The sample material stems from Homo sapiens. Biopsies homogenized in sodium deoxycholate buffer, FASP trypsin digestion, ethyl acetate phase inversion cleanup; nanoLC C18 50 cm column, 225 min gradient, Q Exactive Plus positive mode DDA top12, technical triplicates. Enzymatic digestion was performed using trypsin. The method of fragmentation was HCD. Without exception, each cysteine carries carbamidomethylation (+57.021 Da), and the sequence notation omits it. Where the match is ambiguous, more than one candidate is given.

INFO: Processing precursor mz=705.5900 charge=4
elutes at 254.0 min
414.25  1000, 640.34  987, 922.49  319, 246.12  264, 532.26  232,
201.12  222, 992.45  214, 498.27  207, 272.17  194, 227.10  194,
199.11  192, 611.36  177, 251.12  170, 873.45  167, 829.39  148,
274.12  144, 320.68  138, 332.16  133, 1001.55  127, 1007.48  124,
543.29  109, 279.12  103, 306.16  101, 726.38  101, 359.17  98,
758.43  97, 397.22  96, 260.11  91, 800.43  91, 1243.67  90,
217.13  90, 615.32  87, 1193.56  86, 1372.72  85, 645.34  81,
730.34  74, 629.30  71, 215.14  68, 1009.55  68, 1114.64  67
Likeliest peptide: SLMFMQWGQLLDHDLDFTPEPAAR with an M+1 precursor
ID confidence: 55%
Close rivals: none found
Annotation: 414.25 -> y4; 543.29 -> y5 +E; 640.34 -> y6 +P; 320.68 -> y6²⁺; 201.12 -> b2 +SL; 332.16 -> b3 +M; 397.22 -> y4-NH3